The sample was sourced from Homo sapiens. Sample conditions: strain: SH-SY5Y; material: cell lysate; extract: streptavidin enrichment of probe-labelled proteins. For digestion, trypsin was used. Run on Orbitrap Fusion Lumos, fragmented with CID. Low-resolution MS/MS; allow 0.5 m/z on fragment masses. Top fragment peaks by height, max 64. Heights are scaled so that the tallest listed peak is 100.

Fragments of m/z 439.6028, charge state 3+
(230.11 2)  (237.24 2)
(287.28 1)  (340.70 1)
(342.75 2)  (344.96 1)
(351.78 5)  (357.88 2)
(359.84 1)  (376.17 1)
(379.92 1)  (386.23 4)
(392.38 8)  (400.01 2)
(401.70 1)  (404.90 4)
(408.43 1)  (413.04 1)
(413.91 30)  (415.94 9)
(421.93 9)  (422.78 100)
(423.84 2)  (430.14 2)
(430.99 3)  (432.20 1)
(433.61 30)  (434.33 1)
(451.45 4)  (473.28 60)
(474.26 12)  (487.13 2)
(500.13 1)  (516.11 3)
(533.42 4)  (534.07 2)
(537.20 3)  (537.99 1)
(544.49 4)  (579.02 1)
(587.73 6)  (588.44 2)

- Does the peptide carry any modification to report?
  Yes. On the peptide: a TMT 6/10/11-plex tag on K7 and a TMT 6/10/11-plex tag on K9.

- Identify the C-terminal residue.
  K = lysine.

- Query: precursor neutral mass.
  The expression (m/z − 1.00728) × 3 evaluates to 1315.787 Da.

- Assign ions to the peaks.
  {"b7^2": 422.78, "y2": 473.28, "b7-H2O^2": 413.91, "precursor-H2O^3": 433.61, "y2 iso1": 474.26, "y4^2": 451.45, "y6^2": 544.49, "y5^2": 516.11}

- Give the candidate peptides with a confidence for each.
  {"AASGEAK[TMT6plex]PK[TMT6plex]": "99%"}

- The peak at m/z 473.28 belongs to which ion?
  Identity of m/z 473.28: y2 - the last 2 residues (PK), charge 1+.